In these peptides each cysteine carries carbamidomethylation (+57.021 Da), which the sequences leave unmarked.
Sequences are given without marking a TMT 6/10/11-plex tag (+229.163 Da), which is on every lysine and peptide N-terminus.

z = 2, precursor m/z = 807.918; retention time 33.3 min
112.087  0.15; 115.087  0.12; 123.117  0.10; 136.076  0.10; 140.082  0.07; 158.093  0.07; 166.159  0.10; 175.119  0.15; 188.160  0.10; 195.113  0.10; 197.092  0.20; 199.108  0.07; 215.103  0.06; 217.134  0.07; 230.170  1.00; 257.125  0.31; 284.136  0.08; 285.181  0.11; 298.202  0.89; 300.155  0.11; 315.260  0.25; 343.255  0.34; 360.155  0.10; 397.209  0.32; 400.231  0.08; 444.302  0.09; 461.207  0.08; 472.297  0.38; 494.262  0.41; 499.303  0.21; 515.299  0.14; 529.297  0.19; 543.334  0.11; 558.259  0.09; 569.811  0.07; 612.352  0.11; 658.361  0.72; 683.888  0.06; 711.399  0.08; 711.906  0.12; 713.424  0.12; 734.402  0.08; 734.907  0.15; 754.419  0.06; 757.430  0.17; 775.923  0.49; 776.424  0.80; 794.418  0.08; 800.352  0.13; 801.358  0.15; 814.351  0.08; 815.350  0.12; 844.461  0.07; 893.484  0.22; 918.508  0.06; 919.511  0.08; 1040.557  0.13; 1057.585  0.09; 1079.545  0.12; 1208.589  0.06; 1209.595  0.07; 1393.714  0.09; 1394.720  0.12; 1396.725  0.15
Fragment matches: 112.087: imm(R-NH3), 230.170: cleaved tag, 315.260: a1, 343.255: b1, 400.231: VSGR internal, 444.302: a2, 461.207: y4, 472.297: b2, 529.297: b8(2+), 543.334: b3, 558.259: y5, 658.361: b4, 757.430: b5, 844.461: b6, 1040.557: b8-NH3, 1057.585: b8
Best candidate: LEADVSGRPP(+15.99)PTM [possible, 40%]; LEADVSGRPPP(+15.99)TM [possible, 40%]; LEADVSGRPPPTM(+15.99) [unlikely, 5%]; LEADVSGRP(+15.99)PPTM [unlikely, 5%]
Protein: Titin (Ttn, A2ASS6)

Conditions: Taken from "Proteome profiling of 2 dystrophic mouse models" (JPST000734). Sample organism: Mus musculus. Sample details: strain: C57BL/6 background; material: tibialis anterior muscle; health: mixed: healthy and Duchenne muscular dystrophy models; time: 80 weeks of age; multiplexed genotypes: wild type, mdx, mdx52 (3 mice each); fraction: IEF fraction 31. Digestion was done with trypsin. Spectra were recorded on Q Exactive using HCD fragmentation.